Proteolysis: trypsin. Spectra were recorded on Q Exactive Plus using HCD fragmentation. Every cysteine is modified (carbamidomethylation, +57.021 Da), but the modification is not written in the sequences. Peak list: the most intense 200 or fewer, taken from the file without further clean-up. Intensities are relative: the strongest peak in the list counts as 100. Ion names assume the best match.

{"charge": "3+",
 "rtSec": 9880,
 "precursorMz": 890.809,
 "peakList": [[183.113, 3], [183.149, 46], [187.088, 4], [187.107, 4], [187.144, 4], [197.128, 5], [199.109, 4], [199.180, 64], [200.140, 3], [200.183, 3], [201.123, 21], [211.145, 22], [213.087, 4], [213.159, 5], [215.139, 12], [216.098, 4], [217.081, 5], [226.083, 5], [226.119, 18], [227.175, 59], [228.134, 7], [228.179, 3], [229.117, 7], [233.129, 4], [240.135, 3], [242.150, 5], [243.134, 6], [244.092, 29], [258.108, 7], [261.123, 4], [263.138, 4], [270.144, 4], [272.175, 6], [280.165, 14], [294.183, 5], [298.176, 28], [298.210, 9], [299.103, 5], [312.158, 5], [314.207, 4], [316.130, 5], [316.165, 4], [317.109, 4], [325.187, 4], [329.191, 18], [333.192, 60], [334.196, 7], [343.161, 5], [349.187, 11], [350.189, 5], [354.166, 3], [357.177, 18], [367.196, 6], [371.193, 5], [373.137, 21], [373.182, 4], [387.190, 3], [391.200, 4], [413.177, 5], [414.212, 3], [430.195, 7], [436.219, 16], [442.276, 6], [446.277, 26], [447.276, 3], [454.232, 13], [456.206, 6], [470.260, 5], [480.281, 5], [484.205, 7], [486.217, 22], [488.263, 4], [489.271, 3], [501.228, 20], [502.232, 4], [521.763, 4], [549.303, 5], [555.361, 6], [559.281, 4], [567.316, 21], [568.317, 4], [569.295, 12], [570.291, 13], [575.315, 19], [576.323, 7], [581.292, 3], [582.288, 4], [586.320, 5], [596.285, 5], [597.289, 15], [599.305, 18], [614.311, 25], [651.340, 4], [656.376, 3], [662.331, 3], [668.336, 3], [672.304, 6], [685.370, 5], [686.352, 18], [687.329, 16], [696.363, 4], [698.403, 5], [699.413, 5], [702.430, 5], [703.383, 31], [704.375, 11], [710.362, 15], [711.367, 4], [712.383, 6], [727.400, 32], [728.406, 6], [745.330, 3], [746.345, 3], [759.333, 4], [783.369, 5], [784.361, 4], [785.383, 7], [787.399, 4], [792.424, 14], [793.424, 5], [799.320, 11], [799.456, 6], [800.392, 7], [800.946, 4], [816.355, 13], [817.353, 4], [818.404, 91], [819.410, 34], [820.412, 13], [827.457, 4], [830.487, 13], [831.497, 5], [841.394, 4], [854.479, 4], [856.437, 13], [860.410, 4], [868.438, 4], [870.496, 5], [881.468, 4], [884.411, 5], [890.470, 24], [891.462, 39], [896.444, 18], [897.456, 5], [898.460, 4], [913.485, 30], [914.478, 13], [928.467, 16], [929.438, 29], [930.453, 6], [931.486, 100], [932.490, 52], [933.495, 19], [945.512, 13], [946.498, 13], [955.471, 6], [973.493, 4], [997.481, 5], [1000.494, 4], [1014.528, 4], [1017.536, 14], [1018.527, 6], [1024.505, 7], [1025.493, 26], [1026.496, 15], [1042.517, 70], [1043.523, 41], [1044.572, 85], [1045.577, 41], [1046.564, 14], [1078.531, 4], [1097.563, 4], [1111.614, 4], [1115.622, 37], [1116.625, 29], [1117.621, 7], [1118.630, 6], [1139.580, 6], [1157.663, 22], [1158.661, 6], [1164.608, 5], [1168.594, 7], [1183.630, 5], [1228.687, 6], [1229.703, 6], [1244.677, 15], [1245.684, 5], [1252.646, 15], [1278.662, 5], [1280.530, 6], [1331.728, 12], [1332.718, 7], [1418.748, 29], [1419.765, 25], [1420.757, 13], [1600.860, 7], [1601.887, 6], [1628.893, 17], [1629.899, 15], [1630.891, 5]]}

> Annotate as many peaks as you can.
333.192 y2 +WK | 446.277 y3 +L | 575.315 y4 +E | 703.383 y5 +Q | 818.404 y6 +D | 931.486 y7 +L | 1044.572 y8 +L | 1157.663 y9 +L | 1244.677 y10 +S | 1331.728 y11 +S | 1418.748 y12 +S | 1628.893 y14 +PI | 227.175 b2 +II | 298.210 b3 +A | 614.311 b6 +SDN | 727.400 b7 +L | 913.485 b8 +W | 1042.517 b9 +E | 1139.580 b10 +P | 1252.646 b11 +I | 316.165 y2-17 | 685.370 y5-18 | 686.352 y5-17 | 800.392 y6-18 | 597.289 b6-17 | 710.362 b7-17 | 896.444 b8-17 | 1024.505 b9-18 | 1025.493 b9-17 | 199.180 a2 | 586.320 a6 | 1014.528 a9 | 183.113 internal IS-18 | 183.149 internal PI-28 | 200.140 internal NL-28 | 201.123 internal IS | 211.145 internal PI | 215.139 internal EL-28 | 216.098 internal DQ-28 | 228.134 internal NL | 229.117 internal LD | 243.134 internal EL | 244.092 internal DQ | 258.108 internal QE | 280.165 internal PIS-18 | 298.176 internal PIS | 314.207 internal SLL | 316.130 internal WE | 317.109 internal SDN | 343.161 internal DNL | 357.177 internal LDQ | 371.193 internal QEL | 373.137 internal DQE | 387.190 internal IASD | 414.212 internal NLW | 430.195 internal SDNL | 470.260 internal LLDQ | 486.217 internal LDQE | 200.183 a2 13C | 228.179 b2 13C | 334.196 y2 13C | 576.323 y4 13C | 711.367 b7-17 13C | 728.406 b7 13C | 819.410 y6 13C | 820.412 y6 13C2 | 932.490 y7 13C | 933.495 y7 13C2 | 1026.496 b9-17 13C | 1043.523 b9 13C | 1045.577 y8 13C | 1158.661 y9 13C | 1245.684 y10 13C | 1629.899 y14 13C | 1630.891 y14 13C2

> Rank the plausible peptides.
#1 IIASDNLWEPISSSLLLDQELWK [0.99]

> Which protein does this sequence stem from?
Galactocerebrosidase (Galc, P54818), residues 223 to 245.

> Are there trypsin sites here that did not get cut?
No.

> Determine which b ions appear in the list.
b2, b3, b6, b7, b8, b9, b10 and b11.

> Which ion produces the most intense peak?
The peak at m/z 931.486 is y7: the last 7 residues (LDQELWK), charge 1+.